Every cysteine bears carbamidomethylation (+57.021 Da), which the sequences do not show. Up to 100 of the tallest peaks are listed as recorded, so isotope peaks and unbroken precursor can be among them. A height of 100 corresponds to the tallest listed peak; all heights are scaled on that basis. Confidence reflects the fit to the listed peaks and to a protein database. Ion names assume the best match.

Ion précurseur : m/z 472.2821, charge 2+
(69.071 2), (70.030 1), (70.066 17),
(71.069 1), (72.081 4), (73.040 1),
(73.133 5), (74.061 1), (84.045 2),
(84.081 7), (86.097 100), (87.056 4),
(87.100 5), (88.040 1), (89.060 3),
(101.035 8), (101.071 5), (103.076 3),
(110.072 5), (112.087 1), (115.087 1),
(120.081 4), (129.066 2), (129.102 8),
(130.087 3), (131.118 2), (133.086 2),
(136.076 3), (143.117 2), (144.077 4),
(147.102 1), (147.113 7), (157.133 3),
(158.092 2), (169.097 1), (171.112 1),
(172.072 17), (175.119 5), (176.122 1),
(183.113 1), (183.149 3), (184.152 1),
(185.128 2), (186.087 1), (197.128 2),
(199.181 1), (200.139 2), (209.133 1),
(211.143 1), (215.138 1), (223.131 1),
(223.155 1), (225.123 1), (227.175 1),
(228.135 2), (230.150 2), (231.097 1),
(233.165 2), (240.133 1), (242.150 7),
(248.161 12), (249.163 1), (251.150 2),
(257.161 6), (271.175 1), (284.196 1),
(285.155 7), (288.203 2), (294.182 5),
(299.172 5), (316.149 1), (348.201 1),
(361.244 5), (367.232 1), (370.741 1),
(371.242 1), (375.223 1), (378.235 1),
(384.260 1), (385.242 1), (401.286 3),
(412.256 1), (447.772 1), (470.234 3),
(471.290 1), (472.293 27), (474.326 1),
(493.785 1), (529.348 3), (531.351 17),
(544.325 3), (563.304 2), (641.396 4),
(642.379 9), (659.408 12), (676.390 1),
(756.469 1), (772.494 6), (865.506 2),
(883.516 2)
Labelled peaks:
147.113,y1 +K
248.161,y2 +T
361.244,y3 +I
474.326,y4 +L
531.351,y5 +G
659.408,y6 +Q
772.494,y7 +L
101.035,b1 +(+43.01)-G
172.072,b2 +A
285.155,b3 +L
470.234,b5 +QG
129.102,y1-H2O
130.087,y1-NH3
230.150,y2-H2O
641.396,y6-H2O
642.379,y6-NH3
378.235,y7-NH3++
73.040,a1
144.077,a2
257.161,a3
143.117,int(GL-CO)
157.133,int(AL-CO)
158.092,int(QG-CO)
171.112,int(GL)
185.128,int(AL)
186.087,int(QG)
197.128,int(IT-H2O)
199.181,int(LI-CO)
215.138,int(IT)
227.175,int(LI)
242.150,int(LQ)
284.196,int(GLI)
299.172,int(LQG)
385.242,int(GLIT)
412.256,int(LQGL)
74.061,T immonium
84.045,Q-NH3 immonium
84.081,K-NH3 immonium
86.097,L/I immonium
101.071,Q immonium
87.100,L/I immonium iso1
249.163,y2 iso1
Likeliest peptide: (+43.01)-GALQGLITK
Certainty: 0.85
Could also be: none of these (confidence 0.15)
Mods: carbamylation on the N-terminus
Precursor error: -0.2 ppm
Matched intensity: 66%
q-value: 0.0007
Observed mass: 942.550 Da

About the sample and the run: Organism: Nematostella vectensis. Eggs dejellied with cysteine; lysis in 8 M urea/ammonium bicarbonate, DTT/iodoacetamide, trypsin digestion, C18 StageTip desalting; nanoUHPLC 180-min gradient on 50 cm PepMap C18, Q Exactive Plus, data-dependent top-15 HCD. Enzyme used for proteolysis: trypsin. Note that fragments of known charge are reported as if singly charged.